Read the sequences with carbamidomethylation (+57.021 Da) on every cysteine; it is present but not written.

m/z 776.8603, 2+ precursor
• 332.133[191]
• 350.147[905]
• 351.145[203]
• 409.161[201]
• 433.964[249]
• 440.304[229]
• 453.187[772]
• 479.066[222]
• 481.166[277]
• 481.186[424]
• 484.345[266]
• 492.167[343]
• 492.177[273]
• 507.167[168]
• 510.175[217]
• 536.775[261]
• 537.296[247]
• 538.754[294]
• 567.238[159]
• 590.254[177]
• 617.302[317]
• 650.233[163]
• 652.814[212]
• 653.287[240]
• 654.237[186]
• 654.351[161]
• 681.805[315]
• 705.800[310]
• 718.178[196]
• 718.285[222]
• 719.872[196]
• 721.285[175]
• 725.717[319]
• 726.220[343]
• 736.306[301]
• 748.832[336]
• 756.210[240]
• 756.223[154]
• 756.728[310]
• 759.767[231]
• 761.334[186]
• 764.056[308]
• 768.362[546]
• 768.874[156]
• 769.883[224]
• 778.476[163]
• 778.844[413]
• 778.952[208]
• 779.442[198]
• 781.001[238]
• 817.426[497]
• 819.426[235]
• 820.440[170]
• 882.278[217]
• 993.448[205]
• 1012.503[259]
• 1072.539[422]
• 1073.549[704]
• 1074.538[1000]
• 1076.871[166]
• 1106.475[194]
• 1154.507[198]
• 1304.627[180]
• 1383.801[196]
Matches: no reliable match

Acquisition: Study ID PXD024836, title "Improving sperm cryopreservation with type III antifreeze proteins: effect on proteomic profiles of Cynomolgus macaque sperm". Conditions of this sample: organism: Macaca fascicularis; material: sperm. The peptides result from digestion with trypsin. Recorded on timsTOF Pro.